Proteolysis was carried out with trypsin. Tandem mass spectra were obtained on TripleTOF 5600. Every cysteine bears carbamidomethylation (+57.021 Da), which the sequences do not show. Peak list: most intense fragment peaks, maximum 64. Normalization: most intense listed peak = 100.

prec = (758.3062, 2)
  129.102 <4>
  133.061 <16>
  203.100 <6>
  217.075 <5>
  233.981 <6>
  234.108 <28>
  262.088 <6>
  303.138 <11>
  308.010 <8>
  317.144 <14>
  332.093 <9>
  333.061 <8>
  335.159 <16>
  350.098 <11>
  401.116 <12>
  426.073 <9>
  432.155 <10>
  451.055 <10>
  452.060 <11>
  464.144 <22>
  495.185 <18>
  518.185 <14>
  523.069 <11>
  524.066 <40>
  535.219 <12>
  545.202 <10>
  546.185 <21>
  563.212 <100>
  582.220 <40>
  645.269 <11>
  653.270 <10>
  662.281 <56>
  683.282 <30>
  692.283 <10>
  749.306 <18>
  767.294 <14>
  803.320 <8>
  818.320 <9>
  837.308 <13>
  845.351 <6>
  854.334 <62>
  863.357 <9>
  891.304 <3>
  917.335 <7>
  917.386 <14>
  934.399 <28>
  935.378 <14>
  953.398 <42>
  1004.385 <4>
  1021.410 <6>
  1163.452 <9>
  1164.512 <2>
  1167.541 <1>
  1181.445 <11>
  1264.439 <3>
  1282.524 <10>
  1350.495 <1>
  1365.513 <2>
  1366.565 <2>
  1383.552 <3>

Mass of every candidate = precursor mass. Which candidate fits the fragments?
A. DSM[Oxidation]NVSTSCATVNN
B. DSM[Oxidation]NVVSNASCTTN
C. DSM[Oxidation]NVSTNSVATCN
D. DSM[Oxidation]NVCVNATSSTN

B (DSM[Oxidation]NVVSNASCTTN).

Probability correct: 99%
Explained peaks: 133.06 = y1; 234.11 = y2; 317.14 = y3-H2O; 332.09 = b3-H2O; 335.16 = y3; 350.10 = b3; 464.14 = b4; 495.19 = y4; 535.22 = a5; 545.20 = b5-H2O; 546.19 = b5-NH3; 563.21 = b5; 582.22 = y5; 662.28 = b6; 749.31 = b7; 767.29 = y7; 837.31 = y8-NH3; 845.35 = b8-H2O; 854.33 = y8; 863.36 = b8; 934.40 = b9; 935.38 = y9-H2O; 953.40 = y9; 1004.39 = b10-NH3; 1021.41 = b10; 1163.45 = b11-H2O; 1181.45 = b11; 1282.52 = b12; 1383.55 = b13